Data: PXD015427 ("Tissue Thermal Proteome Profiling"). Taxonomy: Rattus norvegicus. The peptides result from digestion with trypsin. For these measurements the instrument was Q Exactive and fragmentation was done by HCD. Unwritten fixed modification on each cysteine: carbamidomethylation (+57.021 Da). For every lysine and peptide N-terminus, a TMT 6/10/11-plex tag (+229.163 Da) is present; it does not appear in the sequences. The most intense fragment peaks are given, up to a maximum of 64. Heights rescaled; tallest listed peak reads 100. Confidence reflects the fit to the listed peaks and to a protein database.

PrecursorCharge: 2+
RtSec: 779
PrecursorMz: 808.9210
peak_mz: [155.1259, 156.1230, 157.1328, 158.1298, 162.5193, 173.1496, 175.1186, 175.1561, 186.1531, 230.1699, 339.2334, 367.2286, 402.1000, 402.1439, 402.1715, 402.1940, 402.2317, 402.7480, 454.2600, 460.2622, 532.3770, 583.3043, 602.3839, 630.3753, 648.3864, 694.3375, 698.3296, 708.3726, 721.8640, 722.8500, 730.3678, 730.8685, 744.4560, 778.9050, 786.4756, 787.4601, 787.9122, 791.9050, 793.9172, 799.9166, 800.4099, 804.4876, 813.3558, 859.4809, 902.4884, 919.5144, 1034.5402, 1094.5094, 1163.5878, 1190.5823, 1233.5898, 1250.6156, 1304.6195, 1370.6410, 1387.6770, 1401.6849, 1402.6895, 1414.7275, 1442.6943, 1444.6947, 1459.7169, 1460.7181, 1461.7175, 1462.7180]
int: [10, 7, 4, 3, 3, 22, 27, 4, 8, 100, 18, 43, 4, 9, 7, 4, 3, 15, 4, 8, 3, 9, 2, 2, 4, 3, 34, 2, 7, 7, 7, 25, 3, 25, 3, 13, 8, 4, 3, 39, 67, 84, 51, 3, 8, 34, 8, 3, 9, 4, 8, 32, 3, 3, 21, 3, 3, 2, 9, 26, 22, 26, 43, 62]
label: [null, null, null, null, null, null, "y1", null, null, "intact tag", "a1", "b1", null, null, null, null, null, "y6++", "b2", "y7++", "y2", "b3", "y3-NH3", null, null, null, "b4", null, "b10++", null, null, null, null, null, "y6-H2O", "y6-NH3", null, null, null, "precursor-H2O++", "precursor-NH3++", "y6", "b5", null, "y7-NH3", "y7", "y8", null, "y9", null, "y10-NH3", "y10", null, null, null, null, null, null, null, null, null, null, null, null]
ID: HSEDDGGASKR (firm, 99%)
Mods: only the fixed ones
Molecular formula: C60[13C]8H111N19[15N]2O24
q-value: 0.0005
Source protein: mRNA cap guanine-N(7) methyltransferase (Rnmt, Q5U2U7)
Residues: 75-85
Taxon: Rattus norvegicus
Neutral mass: 1615.827 Da